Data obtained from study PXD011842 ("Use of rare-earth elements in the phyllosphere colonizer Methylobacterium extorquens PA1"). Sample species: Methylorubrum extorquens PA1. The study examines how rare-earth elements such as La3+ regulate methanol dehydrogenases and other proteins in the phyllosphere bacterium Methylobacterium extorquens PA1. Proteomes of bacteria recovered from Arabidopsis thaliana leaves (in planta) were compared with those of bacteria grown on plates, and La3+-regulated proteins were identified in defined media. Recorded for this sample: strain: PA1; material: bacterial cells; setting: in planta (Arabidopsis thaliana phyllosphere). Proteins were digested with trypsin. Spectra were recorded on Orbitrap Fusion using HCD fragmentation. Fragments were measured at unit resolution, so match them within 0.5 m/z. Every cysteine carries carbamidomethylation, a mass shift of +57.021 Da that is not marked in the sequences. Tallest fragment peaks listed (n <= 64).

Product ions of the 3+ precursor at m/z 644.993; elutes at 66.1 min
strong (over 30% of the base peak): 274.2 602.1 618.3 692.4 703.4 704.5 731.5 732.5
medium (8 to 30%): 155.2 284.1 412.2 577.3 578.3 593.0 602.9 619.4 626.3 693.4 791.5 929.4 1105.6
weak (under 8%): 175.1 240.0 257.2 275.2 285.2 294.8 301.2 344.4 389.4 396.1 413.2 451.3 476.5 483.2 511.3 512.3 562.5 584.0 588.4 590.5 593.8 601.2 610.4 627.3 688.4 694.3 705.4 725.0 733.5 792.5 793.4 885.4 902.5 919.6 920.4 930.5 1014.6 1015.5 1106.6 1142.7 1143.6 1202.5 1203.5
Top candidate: RGLSFGIPGEQVDGMDVR
Posterior probability: 99%
Alternative assignments: none close
Mods: none
Formula: C82H133N25O27S
Matched intensity: 62%
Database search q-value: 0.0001
Residues the ladder does not order: R1-G6, G14-M15
Fragment matches: 155.2 [b3-18^2], 175.1 [y1], 274.2 [y2], 389.4 [y3], 577.3 [y5], 578.3 [y5 iso1], 593.0 [y11-18^2], 602.1 [y11^2], 618.3 [b6], 619.4 [b6 iso1], 692.4 [y6], 693.4 [y6 iso1], 731.5 [b7], 732.5 [b7 iso1], 791.5 [y7], 792.5 [y7 iso1], 885.4 [b9], 902.5 [y8-17], 919.6 [y8], 920.4 [y8 iso1], 1014.6 [b10], 1105.6 [y10], 1106.6 [y10 iso1], 1142.7 [b11], 1202.5 [y11], 1203.5 [y11 iso1]